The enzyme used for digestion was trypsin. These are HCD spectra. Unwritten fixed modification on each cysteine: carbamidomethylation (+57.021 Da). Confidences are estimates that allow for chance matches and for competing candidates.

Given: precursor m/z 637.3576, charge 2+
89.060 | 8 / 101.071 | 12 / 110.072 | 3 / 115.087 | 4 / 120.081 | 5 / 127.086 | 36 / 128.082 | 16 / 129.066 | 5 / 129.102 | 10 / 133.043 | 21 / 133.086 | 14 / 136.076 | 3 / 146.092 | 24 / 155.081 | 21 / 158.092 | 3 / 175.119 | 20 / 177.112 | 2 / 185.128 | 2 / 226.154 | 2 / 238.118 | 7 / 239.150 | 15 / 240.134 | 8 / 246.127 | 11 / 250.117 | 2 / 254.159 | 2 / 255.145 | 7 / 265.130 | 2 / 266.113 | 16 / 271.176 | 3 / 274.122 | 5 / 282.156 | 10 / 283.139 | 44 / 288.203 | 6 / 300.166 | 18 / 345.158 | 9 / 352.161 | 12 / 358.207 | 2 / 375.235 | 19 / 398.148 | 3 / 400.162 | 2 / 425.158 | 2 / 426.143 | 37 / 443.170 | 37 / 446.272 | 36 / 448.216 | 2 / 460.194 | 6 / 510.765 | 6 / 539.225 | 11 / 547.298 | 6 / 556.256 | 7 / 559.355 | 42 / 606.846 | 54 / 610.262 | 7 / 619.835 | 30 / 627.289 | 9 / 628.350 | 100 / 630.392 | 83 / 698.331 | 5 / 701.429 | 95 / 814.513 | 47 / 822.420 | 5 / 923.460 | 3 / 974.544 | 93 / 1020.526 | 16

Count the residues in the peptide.
11 amino acid residues.

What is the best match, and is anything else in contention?
[Carbamyl]-QKCLAALASLR
ID confidence: 85%
Alternative assignments: QK[Carbamyl]CLAALASLR (prob. 15%)
These differ only in where the modification sits.

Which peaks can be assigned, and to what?
101.071 -> Imm-Q, 133.043 -> Imm-C(cam), 158.092 -> y1-NH3+, 175.119 -> y1+, 185.128 -> int LA, 246.127 -> int CL-CO, 271.176 -> y2-NH3+, 274.122 -> int CL, 282.156 -> b2-H2O+, 283.139 -> b2-NH3+, 288.203 -> y2+, 300.166 -> b2+, 345.158 -> int CLA, 358.207 -> y3-NH3+, 375.235 -> y3+, 443.170 -> b3-NH3+, 446.272 -> y4+, 460.194 -> b3+, 556.256 -> b4-NH3+, 559.355 -> y5+, 627.289 -> b5-NH3+, 628.350 -> precursor-H2O++, 630.392 -> y6+, 698.331 -> b6-NH3+, 701.429 -> y7+, 814.513 -> y8+, 974.544 -> y9+

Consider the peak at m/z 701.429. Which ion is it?
Ion: y7+. m/z: 701.429. Corresponds to the last 7 residues (AALASLR), charge 1+.